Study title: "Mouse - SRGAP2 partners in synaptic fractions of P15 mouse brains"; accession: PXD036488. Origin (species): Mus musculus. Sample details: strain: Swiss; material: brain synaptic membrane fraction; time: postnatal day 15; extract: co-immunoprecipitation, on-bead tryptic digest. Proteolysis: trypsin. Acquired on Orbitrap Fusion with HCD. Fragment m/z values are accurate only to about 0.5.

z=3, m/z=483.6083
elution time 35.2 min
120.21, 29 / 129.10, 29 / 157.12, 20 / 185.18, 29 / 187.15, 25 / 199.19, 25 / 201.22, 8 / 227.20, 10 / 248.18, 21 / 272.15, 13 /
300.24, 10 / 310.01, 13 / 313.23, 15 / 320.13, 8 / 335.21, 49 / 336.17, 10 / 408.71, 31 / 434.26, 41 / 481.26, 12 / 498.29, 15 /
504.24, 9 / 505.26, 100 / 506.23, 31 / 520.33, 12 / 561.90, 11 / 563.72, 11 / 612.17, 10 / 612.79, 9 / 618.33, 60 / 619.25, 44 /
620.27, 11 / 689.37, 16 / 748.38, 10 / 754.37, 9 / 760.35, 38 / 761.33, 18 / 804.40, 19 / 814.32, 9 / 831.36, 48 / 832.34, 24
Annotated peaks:
- y_2 +TK, 248.18
- y_3 +S, 335.21
- y_4 +V, 434.26
- y_5 +A, 505.26
- y_6 +L, 618.33
- y_7 +A, 689.37
- y_8 +D, 804.40
- b_3 +KAI, 313.23
- b_3 2+, 157.12
- b_5 +QG, 498.29
- b_7 +FD, 760.35
- b_8 +A, 831.36
- y_1-H2O, 129.10
- b_5-NH3, 481.26
- y_5 iso1, 506.23
- b_7 iso1, 761.33
- b_8 iso1, 832.34
Leading candidate: KAIQGFDALAVSTK
ID confidence: secure
Molecular formula: C65H109N17O20
Calculated monoisotopic mass: 1447.8035 Da
Share of listed intensity explained: 61%
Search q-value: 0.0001
Species: Mus musculus
Order taken from the database: K1-I3, Q4-G5, T13-K14